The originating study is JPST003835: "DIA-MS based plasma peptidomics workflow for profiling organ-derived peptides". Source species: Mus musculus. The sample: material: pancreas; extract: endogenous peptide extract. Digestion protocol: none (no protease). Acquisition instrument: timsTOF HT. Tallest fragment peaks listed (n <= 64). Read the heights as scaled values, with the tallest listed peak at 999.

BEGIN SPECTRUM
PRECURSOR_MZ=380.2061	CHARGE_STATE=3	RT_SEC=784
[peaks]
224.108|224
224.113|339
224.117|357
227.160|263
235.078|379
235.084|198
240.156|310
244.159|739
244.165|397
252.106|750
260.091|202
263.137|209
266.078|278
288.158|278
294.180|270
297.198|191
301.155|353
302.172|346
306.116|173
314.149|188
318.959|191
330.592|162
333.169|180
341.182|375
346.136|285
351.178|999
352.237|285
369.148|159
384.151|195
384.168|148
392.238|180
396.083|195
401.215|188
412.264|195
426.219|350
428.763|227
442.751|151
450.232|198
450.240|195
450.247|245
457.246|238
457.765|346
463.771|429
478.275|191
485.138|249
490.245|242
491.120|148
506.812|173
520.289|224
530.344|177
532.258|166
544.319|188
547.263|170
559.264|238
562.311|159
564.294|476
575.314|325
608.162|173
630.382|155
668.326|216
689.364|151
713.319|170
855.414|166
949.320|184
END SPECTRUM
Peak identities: [(244.165, "y2 +PK"), (478.275, "y4 +SF"), (575.314, "y5 +P"), (288.158, "y5²⁺"), (689.364, "y6 +N"), (252.106, "b2 +NH"), (351.178, "b3 +V"), (450.247, "b4 +V"), (564.294, "b5 +N"), (235.084, "b2-NH3"), (333.169, "b3-H2O"), (547.263, "b5-NH3"), (224.113, "a2")]
Leading candidate: NHVVNPSFPK [99%]
Chemical formula: C52H79N15O14; Calculated monoisotopic mass: 1137.5931 Da; Precursor mass error: +3.0 ppm; Share of listed intensity explained: 28%; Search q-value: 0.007; Source protein: Inactive pancreatic lipase-related protein 1 (Pnliprp1, Q5BKQ4); Residues: 422-431; Order not fixed by the main ion series: N1-H2, S7-F8, P9-K10